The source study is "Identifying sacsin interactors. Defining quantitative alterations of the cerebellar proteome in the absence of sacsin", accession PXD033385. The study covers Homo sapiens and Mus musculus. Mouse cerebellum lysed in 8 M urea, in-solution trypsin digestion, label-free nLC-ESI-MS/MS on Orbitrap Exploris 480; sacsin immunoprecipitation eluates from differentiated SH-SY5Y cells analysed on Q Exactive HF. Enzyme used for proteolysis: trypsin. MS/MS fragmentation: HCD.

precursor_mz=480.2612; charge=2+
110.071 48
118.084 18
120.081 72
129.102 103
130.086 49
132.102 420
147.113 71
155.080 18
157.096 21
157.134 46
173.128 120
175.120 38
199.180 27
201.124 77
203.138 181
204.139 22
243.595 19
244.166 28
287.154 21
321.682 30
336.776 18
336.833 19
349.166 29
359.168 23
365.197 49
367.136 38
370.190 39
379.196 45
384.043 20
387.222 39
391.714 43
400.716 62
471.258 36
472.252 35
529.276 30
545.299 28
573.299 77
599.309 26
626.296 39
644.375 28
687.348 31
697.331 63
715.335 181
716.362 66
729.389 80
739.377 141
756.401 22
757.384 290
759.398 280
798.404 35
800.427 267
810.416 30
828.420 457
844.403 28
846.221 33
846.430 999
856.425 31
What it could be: {"ISDRTPSAL": "99%"}
Modified residues: none; Chemical formula: C40H70N12O15; Calculated monoisotopic mass: 958.5084 Da; Precursor error: -0.5 ppm; Explained intensity: 71%; Backbone bonds with an ion: 7 of 8; From protein: Fructose-bisphosphate aldolase C (Aldoc, P05063); Location: 154-162; Observed mass: 958.508 Da; Specificity: one end was not made by the enzyme; Stretches of unproven order: P6-S7
Labelled peaks:
132.10 → y1
173.13 → a2
201.12 → b2
203.14 → y2
287.15 → b5 2+
359.17 → internal SDR
370.19 → b7-H2O 2+
379.20 → b7 2+
387.22 → y4
471.26 → prec-H2O 2+
472.25 → b4
573.30 → b5
644.38 → y6
729.39 → a7
739.38 → b7-H2O
757.38 → b7
759.40 → y7
800.43 → a8
810.42 → b8-H2O
828.42 → b8
846.43 → y8